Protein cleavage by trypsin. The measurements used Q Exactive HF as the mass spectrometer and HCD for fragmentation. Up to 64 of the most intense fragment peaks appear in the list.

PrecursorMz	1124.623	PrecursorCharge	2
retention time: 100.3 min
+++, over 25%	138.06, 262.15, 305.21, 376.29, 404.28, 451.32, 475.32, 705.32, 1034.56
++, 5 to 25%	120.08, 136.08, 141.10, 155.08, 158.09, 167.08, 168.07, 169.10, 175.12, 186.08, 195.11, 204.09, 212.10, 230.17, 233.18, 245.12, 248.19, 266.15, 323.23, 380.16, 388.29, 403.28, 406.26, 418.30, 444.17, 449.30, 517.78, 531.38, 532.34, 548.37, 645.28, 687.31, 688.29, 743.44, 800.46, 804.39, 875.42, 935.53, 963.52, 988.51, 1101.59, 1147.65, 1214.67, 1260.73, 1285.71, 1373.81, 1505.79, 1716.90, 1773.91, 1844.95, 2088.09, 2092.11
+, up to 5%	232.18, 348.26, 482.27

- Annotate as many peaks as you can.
  - 175.12: y1 +R
- 262.15: y2 +S
- 705.32: y7
- 804.39: y8 +V
- 875.42: y9 +A
- 988.51: y10 +L
- 1101.59: y11 +L
- 1214.67: y12 +I
- 1285.71: y13 +A
- 1505.79: y15 +GY
- 1716.90: y17 +PN
- 1773.91: y18 +G
- 1844.95: y19 +A
- 404.28: b1 +(tmtpro)-V
- 475.32: b2 +A
- 532.34: b3 +G
- 743.44: b5 +PN
- 800.46: b6 +G
- 963.52: b7 +Y
- 1034.56: b8 +A
- 1147.65: b9 +I
- 1260.73: b10 +L
- 1373.81: b11 +L
- 158.09: y1-NH3
- 245.12: y2-NH3
- 687.31: y7-H2O
- 688.29: y7-NH3
- 376.29: a1
- 935.53: a7
- 155.08: int GP
- 212.10: int PN
- 444.17: int PGSSD
- 136.08: imm Y
- 305.21: tag ion

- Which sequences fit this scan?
  1. (tmtpro)-VAGPNGYAILLAVPGSSDSR, high

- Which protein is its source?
  RNA-binding protein 15 (Rbm15, Q0VBL3), residues 852 to 871.

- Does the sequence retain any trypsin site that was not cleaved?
  No missed cleavages.